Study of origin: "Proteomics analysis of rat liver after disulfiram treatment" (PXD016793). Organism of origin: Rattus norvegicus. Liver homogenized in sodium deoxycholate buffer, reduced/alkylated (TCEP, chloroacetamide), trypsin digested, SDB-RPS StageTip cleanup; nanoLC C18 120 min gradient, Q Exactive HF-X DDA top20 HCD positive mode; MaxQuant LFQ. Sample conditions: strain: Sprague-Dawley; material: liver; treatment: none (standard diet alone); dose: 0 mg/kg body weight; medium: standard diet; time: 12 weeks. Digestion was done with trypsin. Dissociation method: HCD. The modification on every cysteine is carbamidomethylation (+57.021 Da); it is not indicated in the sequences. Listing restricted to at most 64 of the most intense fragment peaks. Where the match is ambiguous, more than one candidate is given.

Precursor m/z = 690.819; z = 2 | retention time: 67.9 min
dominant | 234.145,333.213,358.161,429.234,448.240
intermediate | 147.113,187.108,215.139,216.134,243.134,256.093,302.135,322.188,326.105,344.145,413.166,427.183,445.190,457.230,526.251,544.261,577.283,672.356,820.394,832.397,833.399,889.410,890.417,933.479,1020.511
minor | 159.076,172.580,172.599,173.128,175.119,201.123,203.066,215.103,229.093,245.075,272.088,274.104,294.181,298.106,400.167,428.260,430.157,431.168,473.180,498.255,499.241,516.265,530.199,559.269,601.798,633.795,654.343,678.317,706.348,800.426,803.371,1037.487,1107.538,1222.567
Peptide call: ASDSSINW(diox)NNLK
P(correct): 35%
Peaks accounted for: 147.113 is y1 | 159.076 is b2 | 256.093 is b3-H2O | 274.104 is b3 | 430.157 is b5-H2O | 706.348 is y5 | 803.371 is y6-NH3 | 820.394 is y6 | 933.479 is y7 | 1020.511 is y8 | 1107.538 is y9 | 1222.567 is y10